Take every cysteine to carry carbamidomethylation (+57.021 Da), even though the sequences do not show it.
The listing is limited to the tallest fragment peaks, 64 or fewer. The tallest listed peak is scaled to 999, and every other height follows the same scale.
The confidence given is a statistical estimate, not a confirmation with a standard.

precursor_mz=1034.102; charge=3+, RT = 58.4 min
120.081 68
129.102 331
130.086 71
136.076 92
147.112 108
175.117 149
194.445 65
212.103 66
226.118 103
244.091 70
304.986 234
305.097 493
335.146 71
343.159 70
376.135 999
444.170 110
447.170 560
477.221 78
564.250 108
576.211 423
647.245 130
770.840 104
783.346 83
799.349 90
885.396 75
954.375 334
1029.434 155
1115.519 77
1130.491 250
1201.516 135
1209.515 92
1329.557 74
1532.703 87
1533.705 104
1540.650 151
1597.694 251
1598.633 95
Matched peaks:
mz,ion
175.117,y1
335.146,y2
477.221,y4
564.250,y5
1029.434,y10
1130.491,y11
1201.516,y12
1540.650,y17
770.840,y17 2+
1597.694,y18
799.349,y18 2+
305.097,b2
376.135,b3
447.170,b4
576.211,b5
647.245,b6
212.103,int(GGP)
226.118,int(GPA)
244.091,int(EGG)
343.159,int(AAEA)
136.076,imm. Y
Leading candidate: [Acetyl]-MMAAEAGSEEGGPATAGPGGGAATGSSAYSAACR (prob. 90%)
Matched intensity: 69%
Protein's organism: Mus musculus
Order not fixed by the main ion series: M1-M2, G7-A16, P18-A22, G25-Y29

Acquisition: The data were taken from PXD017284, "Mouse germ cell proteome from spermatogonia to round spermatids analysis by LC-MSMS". The sample analysed here came from Mus musculus. The sample: material: male germ cells; fraction: fraction 1. Proteins were cut into peptides with trypsin. Run on Q Exactive HF, fragmented with HCD.